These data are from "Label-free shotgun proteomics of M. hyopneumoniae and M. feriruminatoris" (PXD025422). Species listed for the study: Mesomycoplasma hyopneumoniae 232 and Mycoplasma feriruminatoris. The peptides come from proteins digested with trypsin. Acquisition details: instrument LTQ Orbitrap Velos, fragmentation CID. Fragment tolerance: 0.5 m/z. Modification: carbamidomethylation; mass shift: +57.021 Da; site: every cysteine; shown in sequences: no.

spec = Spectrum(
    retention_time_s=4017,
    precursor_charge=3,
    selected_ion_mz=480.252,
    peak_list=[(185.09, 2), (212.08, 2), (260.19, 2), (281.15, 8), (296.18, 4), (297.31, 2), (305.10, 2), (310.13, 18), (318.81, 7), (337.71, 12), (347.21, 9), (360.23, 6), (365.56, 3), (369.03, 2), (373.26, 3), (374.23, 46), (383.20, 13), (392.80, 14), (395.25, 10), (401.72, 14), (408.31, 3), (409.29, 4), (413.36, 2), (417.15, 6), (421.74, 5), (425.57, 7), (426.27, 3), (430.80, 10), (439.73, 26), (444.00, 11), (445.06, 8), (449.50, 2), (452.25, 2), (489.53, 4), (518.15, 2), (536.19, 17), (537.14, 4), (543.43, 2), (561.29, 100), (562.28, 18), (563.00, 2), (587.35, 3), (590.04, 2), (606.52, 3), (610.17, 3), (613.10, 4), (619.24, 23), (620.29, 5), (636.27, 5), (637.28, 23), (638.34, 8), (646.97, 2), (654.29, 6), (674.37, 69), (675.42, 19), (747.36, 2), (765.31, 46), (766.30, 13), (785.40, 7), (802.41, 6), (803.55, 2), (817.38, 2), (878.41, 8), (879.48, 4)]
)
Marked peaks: y5 561.29, y6 674.37, b6-H2O(2+) 374.23, b6 765.31, b7(2+) 439.73, b5-H2O 619.24, b5 637.28, y6+i 675.42, y5+i 562.28, b4 536.19, y7-H2O(2+) 392.80, y7(2+) 401.72, b6+i 766.30, b6(2+) 383.20, y6(2+) 337.71, b7-H2O(2+) 430.80, y3 347.21, b5+i 638.34, y5(2+) 281.15, b7 878.41, y7-NH3 785.40, y7 802.41, b7+i 879.48, b4+i 537.14, b3 373.26, y8(2+) 452.25, b4-H2O 518.15, y2 260.19, y7+i 803.55
Top candidate: KEDYTQLVDSIK [near certain]
Modified residues: none
Molecular formula: C63H103N15O23
Theoretical neutral mass: 1437.7351 Da
Share of listed intensity explained: 77%
Cleavages seen: 7 of 11
Neutral mass: 1437.734 Da
Residues the ladder does not order: K1-D3, V8-D9, I11-K12